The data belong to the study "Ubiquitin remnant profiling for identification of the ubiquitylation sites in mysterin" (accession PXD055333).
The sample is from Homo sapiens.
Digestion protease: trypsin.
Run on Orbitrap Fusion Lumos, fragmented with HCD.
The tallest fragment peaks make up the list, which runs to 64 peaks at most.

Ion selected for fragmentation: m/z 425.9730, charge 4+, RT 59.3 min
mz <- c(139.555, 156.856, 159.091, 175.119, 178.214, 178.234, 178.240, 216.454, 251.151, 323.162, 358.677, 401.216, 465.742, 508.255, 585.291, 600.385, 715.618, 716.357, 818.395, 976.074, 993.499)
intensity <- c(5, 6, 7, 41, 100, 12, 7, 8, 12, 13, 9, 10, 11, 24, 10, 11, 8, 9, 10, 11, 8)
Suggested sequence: GK(gg)TLEQITAHFEGR - fairly high, 90%
Mods: a diglycine remnant of ubiquitin on K2
Share of listed intensity explained: 38%
Bond coverage: 6 of 13
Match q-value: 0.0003
Protein: Solute carrier family 2, facilitated glucose transporter member 8 (SLC2A8, Q9NY64)
Position in protein: 464-477
Protein's organism: Homo sapiens
Observed mass: 1699.863 Da
Residues the ladder does not order: G1-T3, L4-Q6, I7-T8, F11-G13
Marked peaks: 175.119 -> y1, 323.162 -> y5++, 358.677 -> y6++, 401.216 -> b3, 465.742 -> y8++, 508.255 -> y4, 585.291 -> y10-H2O++, 716.357 -> y6